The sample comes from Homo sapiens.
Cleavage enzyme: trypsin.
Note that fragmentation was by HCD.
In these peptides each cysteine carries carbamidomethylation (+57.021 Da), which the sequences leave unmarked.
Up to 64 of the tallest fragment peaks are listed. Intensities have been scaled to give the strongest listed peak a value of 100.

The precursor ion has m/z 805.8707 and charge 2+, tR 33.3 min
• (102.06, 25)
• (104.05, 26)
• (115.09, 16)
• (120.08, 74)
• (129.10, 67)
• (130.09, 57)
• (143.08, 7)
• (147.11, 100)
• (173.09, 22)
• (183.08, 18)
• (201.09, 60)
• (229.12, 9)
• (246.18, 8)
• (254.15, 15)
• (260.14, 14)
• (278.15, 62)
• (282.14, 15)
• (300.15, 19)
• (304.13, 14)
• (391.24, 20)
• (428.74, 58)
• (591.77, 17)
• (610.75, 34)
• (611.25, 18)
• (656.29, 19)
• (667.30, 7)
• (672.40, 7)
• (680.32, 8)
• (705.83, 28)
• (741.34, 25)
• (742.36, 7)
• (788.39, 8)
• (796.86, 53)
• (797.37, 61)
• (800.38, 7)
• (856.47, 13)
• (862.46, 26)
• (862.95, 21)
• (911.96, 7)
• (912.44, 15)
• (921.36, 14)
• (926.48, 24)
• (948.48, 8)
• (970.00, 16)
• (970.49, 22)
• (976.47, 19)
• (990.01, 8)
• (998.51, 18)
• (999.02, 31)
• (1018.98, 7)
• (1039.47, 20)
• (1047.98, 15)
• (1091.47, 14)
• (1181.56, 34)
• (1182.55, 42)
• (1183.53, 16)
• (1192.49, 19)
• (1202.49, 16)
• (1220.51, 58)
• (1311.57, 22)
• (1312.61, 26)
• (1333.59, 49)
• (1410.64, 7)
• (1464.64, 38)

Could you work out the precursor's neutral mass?
1609.727 Da, i.e. (m/z − 1.00728) × 2.

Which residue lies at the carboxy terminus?
Lysine, K.

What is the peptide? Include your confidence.
EAVESQRMCELMK (prob. 0.99)

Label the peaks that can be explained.
- y1, 147.11
- y2, 278.15
- y3, 391.24
- y5, 680.32
- y9, 1182.55
- y9++, 591.77
- y10, 1311.57
- y10++, 656.29
- y11, 1410.64
- y11++, 705.83
- y12++, 741.34
- b2, 201.09
- b3, 300.15
- b7, 800.38
- b9, 1091.47
- b10, 1220.51
- b10++, 610.75
- b11, 1333.59
- b11++, 667.30
- b12, 1464.64
- y1-H2O, 129.10
- y1-NH3, 130.09
- y2-H2O, 260.14
- b2-H2O, 183.08
- b3-H2O, 282.14
- b10-H2O, 1202.49
- a1, 102.06
- a2, 173.09
- precursor-H2O++, 796.86
- precursor-NH3++, 797.37
- internal-VE, 229.12
- Imm-M, 104.05

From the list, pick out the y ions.
y1, y2, y3, y5, y9, y10, y11 and y12.